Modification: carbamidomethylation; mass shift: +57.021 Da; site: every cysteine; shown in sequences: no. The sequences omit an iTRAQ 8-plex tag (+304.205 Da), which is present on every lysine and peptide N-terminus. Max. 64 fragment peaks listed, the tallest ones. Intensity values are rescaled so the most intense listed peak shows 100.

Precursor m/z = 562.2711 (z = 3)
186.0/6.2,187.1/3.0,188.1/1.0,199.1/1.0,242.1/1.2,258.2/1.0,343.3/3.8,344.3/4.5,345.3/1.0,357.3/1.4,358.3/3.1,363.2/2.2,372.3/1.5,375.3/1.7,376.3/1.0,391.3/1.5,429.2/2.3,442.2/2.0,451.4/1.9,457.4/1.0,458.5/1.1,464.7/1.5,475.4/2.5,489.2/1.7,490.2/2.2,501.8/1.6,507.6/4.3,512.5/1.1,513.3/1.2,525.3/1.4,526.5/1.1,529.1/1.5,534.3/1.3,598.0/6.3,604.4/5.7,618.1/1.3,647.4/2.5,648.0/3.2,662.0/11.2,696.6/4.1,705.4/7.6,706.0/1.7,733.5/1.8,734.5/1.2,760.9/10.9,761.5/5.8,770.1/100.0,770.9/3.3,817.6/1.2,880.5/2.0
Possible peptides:
* RVEIM(ox)EEDSEQ, high, 95%
PTMs: oxidation on M5
Calculated mass: 1683.7928 Da
Intensity explained: 60%
Bond coverage: 5 of 10
Protein match: Ubiquitin carboxyl-terminal hydrolase (Usp14, Q5U2N2)
Location: 483-493
Observed mass: 1683.791 Da
What each peak is: 770.1 b10++, 662.0 b8++, 760.9 b10-H2O++, 705.4 b9++, 604.4 b7++, 475.4 b5++, 363.2 y3+

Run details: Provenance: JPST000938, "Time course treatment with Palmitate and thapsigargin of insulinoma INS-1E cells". Sample species: Rattus rattus. Sample details: material: INS-1E insulinoma cells; strain: INS-1E. Proteolytic enzyme: trypsin. MS2 spectra: CID, acquired on LTQ Orbitrap Velos. Fragment tolerance: 0.5 m/z.